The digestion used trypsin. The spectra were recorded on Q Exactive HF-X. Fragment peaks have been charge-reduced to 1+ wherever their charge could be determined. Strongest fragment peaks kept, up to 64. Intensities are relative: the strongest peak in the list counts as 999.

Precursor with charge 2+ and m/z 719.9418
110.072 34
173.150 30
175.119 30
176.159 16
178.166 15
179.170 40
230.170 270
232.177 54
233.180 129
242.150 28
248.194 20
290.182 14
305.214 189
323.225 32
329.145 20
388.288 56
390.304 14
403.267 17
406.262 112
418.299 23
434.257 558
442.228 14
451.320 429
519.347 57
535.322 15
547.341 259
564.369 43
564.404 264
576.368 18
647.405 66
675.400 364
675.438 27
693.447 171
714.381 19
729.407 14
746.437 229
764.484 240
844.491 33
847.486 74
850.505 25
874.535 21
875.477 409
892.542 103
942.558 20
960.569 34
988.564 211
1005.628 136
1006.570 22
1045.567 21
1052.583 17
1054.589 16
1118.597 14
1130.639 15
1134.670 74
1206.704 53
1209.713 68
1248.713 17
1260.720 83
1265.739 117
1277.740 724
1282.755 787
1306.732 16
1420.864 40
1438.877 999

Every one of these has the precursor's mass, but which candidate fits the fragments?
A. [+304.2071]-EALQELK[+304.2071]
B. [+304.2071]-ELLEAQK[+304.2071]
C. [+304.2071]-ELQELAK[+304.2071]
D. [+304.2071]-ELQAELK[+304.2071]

Chosen: D ([+304.2071]-ELQAELK[+304.2071]).

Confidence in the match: 0.99
Peak labels: 1438.877 -> precursor | 434.257 -> b1 | 451.320 -> y1 | 875.477 -> b5 | 675.400 -> b3 | 564.404 -> y2 | 547.341 -> b2 | 764.484 -> y4 | 746.437 -> b4 | 988.564 -> b6 | 305.214 -> intact tag | 693.447 -> y3 | 1005.628 -> y6 | 406.262 -> a1 | 892.542 -> y5 | 847.486 -> a5 | 647.405 -> a3 | 519.347 -> a2 | 960.569 -> a6 | 242.150 -> internal LQ | 675.438 -> y3-H2O | 874.535 -> y5-H2O | 329.145 -> internal QAE | 729.407 -> b4-NH3 | 442.228 -> internal LQAE